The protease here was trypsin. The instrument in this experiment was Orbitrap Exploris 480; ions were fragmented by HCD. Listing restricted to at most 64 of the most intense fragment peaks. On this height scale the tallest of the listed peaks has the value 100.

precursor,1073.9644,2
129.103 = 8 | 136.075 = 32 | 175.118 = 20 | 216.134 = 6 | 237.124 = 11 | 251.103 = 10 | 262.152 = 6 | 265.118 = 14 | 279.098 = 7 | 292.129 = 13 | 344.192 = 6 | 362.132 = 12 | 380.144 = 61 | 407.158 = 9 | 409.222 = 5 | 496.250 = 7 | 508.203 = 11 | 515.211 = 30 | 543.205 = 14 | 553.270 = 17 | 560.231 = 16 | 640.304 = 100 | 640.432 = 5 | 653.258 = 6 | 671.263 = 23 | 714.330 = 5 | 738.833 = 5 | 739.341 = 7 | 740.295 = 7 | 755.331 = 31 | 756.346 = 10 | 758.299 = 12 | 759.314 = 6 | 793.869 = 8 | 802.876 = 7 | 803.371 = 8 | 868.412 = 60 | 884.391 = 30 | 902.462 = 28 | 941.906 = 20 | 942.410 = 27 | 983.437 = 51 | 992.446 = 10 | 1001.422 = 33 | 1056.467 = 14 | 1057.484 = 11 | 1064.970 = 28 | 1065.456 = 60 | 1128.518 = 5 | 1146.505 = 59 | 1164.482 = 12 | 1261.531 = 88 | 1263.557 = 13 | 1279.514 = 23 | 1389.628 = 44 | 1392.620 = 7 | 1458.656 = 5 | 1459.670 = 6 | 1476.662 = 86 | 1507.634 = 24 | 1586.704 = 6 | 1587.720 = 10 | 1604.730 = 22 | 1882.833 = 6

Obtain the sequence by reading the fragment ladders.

The precursor at m/z 1073.9644, charge 2+, has a neutral mass of 2145.914 Da.

Series: y; read from: C-terminus; start: water plus a proton (19.018):
y1 175.118: +156.100 = R
y2 262.152: +87.034 = S
y3 409.222: +147.070 = F
y4 496.250: +87.028 = S
y5 553.270: +57.020 = G
y6 640.304: +87.034 = S
y7 755.331: +115.027 = D
y8 868.412: +113.081 = L/I
y9 983.437: +115.025 = D
y10 1146.505: +163.068 = Y
y11 1261.531: +115.026 = D
y12 1389.628: +128.097 = K
y13 1476.662: +87.034 = S
y14 1604.730: +128.068 = Q
y16 1882.833: +278.103 = maybe D + Y, or F + M; order not shown
Delta (MH+ - last y): 264.09 = a stretch of undetermined residues

With a proton (1.007) as the starting point, the b ladder from the N-terminus reads:
b2 265.118: +264.111 = maybe T + Y; order not shown
b3 380.144: +115.026 = D
b4 543.205: +163.061 = Y
b5 671.263: +128.058 = Q
b6 758.299: +87.036 = S
b8 1001.422: +243.123 = maybe D + K, or R + S; order not shown
b9 1164.482: +163.060 = Y
b10 1279.514: +115.032 = D
b12 1507.634: +228.120 = maybe D + L/I, or E + V; order not shown

Putting the steps together: (264.111 Da)DYQSKDYDLDSGSFSR. This is not a full sequence. L is written for L/I.

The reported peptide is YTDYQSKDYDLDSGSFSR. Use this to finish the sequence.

YT accounts for the 264.111 gap (calc. 264.111).
Calculated mass 2145.913 Da; observed 2145.914 Da.

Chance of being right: 0.99
Annotation: 136.08 is Imm-Y; 175.12 is y1; 216.13 is int(SK); 237.12 is a2; 251.10 is int(DY-28); 262.15 is y2; 265.12 is b2; 279.10 is int(DY); 292.13 is int(YQ); 344.19 is int(QSK); 362.13 is b3-18; 380.14 is b3; 407.16 is int(DYQ); 409.22 is y3; 496.25 is y4; 508.20 is int(TDYQ); 515.21 is a4; 543.21 is b4; 553.27 is y5; 640.30 is y6; 653.26 is b5-18; 671.26 is b5; 738.83 is y13^2; 739.34 is y13^2 13C; 740.30 is b6-18; 755.33 is y7; 758.30 is b6; 793.87 is y14-18^2; 868.41 is y8; 884.39 is y15^2; 941.91 is y16^2; 942.41 is y16^2 13C; 983.44 is y9; 992.45 is y17^2; 1001.42 is b8; 1064.97 is p-18^2; 1065.46 is p-17^2; 1146.51 is y10; 1164.48 is b9; 1261.53 is y11; 1279.51 is b10; 1389.63 is y12; 1458.66 is y13-18; 1459.67 is y13-18 13C; 1476.66 is y13; 1507.63 is b12; 1586.70 is y14-18; 1587.72 is y14-18 13C; 1604.73 is y14; 1882.83 is y16